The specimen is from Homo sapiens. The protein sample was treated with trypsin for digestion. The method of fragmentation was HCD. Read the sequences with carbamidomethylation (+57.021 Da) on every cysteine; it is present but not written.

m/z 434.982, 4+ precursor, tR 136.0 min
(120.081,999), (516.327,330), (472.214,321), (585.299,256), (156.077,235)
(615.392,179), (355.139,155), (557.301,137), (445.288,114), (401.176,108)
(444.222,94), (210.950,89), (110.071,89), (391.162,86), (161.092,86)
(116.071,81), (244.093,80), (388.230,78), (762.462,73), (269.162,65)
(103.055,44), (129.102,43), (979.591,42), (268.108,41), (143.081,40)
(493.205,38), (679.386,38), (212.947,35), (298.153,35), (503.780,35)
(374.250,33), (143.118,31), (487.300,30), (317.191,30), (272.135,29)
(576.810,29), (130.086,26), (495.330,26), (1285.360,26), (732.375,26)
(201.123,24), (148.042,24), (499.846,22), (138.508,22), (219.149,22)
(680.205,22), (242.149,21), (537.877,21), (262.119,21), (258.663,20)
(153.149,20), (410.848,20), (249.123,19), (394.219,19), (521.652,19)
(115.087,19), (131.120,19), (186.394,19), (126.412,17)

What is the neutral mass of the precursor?
It comes to 1735.899 Da, via (m/z − 1.00728) × 4.

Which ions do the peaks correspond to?
immonium F 120.081
y5 516.327
b4 472.214
b5 585.299
y6 615.392
a5 557.301
y4 445.288
b3 401.176
a4 444.222
int(FNE) 391.162
int(NE) 244.093
y7 762.462
y1-H2O 129.102
int(AA) 143.081
y3 374.250
b2 272.135
y10²⁺ 576.810
y1-NH3 130.086
int(VAA) 242.149
int(FN) 262.119
y5²⁺ 258.663
int(AA-CO) 115.087

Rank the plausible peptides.
DREALFNEFVAAARK
Match confidence: very strong

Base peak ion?
The ion immonium F accounts for m/z 120.081: the immonium ion of phenylalanine.